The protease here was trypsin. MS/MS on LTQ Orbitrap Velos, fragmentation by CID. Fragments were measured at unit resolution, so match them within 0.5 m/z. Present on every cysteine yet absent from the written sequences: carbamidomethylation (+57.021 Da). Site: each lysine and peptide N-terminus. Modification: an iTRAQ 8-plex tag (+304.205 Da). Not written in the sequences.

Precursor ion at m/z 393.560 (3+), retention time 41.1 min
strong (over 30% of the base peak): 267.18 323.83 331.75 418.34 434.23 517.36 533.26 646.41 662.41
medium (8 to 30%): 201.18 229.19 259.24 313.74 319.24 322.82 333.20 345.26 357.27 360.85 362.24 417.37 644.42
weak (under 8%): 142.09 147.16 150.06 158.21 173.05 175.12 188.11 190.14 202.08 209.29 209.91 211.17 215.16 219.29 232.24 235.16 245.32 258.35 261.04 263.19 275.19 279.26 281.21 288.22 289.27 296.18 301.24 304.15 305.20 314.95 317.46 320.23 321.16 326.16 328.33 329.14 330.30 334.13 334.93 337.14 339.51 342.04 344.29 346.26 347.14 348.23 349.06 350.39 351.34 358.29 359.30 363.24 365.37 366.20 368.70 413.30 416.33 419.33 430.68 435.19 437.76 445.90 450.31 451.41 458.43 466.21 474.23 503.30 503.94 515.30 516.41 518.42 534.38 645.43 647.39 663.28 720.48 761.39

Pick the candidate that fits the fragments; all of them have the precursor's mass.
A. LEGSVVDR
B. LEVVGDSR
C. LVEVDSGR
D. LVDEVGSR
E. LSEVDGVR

Option C: LVEVDSGR. Ion matches (b and y): 4 for A, 7 for B, 12 for C, 8 for D and 4 for E.

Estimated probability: 99%
Ions assigned: 175.12 = y1, 232.24 = y2, 267.18 = y5++, 319.24 = y3, 322.82 = y6-H2O++, 331.75 = y6++, 418.34 = b1, 419.33 = b1 iso1, 434.23 = y4, 435.19 = y4 iso1, 517.36 = b2, 518.42 = b2 iso1, 533.26 = y5, 534.38 = y5 iso1, 646.41 = b3, 647.39 = b3 iso1, 662.41 = y6, 663.28 = y6 iso1, 761.39 = y7